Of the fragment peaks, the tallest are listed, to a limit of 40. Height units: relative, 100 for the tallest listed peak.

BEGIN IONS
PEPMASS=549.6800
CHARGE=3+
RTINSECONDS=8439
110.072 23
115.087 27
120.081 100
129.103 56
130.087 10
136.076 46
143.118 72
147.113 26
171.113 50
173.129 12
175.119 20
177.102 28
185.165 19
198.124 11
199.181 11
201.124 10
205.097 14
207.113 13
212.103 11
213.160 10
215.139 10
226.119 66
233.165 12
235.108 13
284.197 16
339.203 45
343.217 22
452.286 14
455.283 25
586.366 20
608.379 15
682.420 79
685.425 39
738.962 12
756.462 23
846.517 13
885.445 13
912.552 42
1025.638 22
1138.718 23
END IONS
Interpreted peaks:
y1: 147.11
y6: 685.43
y6(2+): 343.22
y7: 756.46
y9: 912.55
y10: 1025.64
y11: 1138.72
y13(2+): 682.42
y13(3+): 455.28
y14(2+): 738.96
b2: 171.11
b3: 284.20
y1-H2O: 129.10
y1-NH3: 130.09
a2: 143.12
internal-LPQ: 339.20
internal-LLPQ: 452.29
internal-PQLLGV: 608.38
Match: GLLPQLLGVAPEKAIK, more likely than not / GLIPQLIGVAPEKAIK, less likely

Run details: Organism of origin: Homo sapiens. Recorded for this sample: strain: K562; material: nuclear fraction; extract: total protein; method: nanoLC-MS/MS Q Exactive Plus, data-dependent. The protease here was trypsin. Precursor fragmentation: HCD.